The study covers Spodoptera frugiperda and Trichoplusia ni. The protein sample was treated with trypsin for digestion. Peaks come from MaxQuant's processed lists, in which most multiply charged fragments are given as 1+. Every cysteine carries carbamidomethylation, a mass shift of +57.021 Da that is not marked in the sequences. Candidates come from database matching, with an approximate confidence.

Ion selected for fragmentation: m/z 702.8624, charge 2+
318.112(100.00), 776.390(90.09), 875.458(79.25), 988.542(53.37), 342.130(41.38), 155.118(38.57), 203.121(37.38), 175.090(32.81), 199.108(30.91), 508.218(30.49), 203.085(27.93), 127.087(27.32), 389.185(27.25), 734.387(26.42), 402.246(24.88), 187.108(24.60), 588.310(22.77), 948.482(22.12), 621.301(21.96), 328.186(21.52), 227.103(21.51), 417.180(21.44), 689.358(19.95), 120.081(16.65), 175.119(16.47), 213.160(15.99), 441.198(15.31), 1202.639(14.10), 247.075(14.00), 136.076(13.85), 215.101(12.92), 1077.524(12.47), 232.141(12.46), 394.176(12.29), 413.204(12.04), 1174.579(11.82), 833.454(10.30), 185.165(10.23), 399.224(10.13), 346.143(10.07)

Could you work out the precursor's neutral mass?
Taking the proton mass 1.00728 off the m/z and then multiplying by 2 gives 1403.710 Da.

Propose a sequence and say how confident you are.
{"AMDVLVSTGEGIGR": "99%"}

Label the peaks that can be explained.
175.090 -> a2, 175.119 -> y1, 185.165 -> int. VL-CO, 187.108 -> int. VS, 203.085 -> b2, 213.160 -> int. VL, 215.101 -> int. DV, 232.141 -> y2, 247.075 -> int. MD, 318.112 -> b3, 328.186 -> int. DVL, 346.143 -> int. MDV, 389.185 -> a4, 402.246 -> y4, 417.180 -> b4, 588.310 -> y6, 689.358 -> y7, 776.390 -> y8, 875.458 -> y9, 988.542 -> y10, 1202.639 -> y12